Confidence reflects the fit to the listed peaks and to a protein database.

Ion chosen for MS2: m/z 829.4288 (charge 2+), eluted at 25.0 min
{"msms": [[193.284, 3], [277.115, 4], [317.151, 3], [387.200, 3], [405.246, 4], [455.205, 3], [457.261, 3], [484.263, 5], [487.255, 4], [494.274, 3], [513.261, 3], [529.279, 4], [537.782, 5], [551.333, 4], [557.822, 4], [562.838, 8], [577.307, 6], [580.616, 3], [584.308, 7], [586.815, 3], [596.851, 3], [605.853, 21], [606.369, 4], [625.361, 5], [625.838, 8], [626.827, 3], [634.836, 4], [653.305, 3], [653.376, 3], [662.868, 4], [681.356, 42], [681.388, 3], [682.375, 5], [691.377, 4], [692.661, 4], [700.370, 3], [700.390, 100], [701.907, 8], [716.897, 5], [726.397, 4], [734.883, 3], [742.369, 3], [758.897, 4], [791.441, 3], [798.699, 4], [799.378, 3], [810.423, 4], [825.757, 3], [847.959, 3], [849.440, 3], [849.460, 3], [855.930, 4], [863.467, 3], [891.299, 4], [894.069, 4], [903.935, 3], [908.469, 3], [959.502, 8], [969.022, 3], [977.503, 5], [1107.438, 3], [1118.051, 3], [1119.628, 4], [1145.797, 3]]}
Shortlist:
1. EEPPSLRPAPPPISGGG | very high
Modified residues: none | Monoisotopic mass: 1656.8471 Da | Precursor error: -2.5 ppm | Bond coverage: 9 of 16 | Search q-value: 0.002 | Protein match: Fibrinogen beta chain (Fgb, Q8K0E8) | Residues: 44-60 | Precursor neutral mass: 1656.843 Da
Labelled peaks:
y4	277.115
y6	487.255
y7	584.308
y8	681.356
y10	849.440
y15 2+	700.390
b6	653.305
b9	977.503
b10 2+	537.782
b12 2+	634.836
b13 2+	691.377
b14 2+	734.883
y11-H2O 2+	494.274
b9-H2O	959.502
b11-H2O 2+	577.307
b12-H2O 2+	625.838
b13-H2O 2+	682.375
int PPPI	405.246
int PPSLR	551.333

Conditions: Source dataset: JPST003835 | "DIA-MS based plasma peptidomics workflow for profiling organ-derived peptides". Sample species: Mus musculus. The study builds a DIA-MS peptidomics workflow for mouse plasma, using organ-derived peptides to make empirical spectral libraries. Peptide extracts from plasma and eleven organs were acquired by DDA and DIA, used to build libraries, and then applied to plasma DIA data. Recorded for this sample: material: plasma; extract: endogenous peptide extract. Protease: none. The spectra were recorded on timsTOF HT.